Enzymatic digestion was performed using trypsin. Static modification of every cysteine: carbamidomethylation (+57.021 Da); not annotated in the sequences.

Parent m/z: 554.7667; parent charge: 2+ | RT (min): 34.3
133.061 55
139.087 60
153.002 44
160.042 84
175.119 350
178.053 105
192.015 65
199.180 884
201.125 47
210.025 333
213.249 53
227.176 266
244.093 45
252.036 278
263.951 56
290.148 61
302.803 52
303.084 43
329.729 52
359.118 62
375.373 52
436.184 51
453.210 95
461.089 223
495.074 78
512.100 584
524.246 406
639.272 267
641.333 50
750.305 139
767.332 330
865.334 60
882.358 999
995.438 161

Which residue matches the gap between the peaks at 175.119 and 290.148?
The peaks are 115.029 apart, matching aspartate (D) with residue mass 115.027.

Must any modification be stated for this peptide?
None to report.

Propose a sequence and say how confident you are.
LLDQDAYDR 99%

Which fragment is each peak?
175.12,y1
290.15,y2
453.21,y3
524.25,y4
639.27,y5
767.33,y6
882.36,y7
995.44,y8
227.18,b2
436.18,y3-NH3
750.31,y6-NH3
865.33,y7-NH3
199.18,a2
244.09,int DQ
359.12,int DQD

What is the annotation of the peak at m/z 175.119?
m/z 175.119 represents y1, namely the last residue (R), charge 1+.

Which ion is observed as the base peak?
The peak at m/z 882.358 comes from y7, that is, the last 7 residues (DQDAYDR), charge 1+.

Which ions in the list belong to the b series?
b2.

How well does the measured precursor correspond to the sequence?
Since the calculated m/z is 554.7671, the error works out to -0.7 ppm.